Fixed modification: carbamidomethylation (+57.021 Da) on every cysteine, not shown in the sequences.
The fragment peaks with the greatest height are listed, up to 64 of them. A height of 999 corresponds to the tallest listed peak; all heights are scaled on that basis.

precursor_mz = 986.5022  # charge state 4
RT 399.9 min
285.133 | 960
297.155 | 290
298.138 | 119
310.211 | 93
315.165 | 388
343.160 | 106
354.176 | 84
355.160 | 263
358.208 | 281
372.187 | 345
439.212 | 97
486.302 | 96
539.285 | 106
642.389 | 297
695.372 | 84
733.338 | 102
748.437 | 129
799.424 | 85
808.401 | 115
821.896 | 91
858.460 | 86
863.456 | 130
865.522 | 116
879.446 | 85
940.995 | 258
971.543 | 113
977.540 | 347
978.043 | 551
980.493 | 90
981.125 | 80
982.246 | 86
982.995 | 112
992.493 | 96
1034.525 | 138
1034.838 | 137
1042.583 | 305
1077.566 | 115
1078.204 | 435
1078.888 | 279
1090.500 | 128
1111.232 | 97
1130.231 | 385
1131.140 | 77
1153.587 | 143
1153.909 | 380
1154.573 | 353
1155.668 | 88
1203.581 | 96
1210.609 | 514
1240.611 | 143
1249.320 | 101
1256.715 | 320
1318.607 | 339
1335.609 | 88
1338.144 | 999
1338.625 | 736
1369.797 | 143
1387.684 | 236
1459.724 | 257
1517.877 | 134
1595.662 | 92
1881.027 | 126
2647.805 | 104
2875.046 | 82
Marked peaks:
y3: 358.21
y4: 486.30
y6: 748.44
y7: 863.46
y9: 1077.57
y9++: 539.29
y10: 1240.61
y11: 1387.68
y16: 1881.03
y16++: 941.00
y30+++: 1153.59
b3: 315.17
b4: 372.19
b3-H2O: 297.16
b3-NH3: 298.14
b4-H2O: 354.18
b4-NH3: 355.16
b8-NH3: 695.37
precursor-NH3++++: 982.25
internal-PLV: 310.21
Matches:
#1 NSLGLAGVMTDNNKDQFEKPLVIAFYDVDYVKNPK, probability 90%
PTMs: none | Calculated monoisotopic mass: 3941.9873 Da | Error: -1.9 ppm | Backbone bonds with an ion: 11 of 34 | Protein: Protein disulfide-isomerase (TRIADDRAFT_63251, B3RSE4) | Position in protein: 210-244 | Observed mass: 3941.980 Da

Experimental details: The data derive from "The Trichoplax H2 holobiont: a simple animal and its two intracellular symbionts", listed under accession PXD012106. organism=Trichoplax sp. H2. Peptides were produced with trypsin as the protease. Tandem mass spectra were obtained on Q Exactive by means of HCD fragmentation.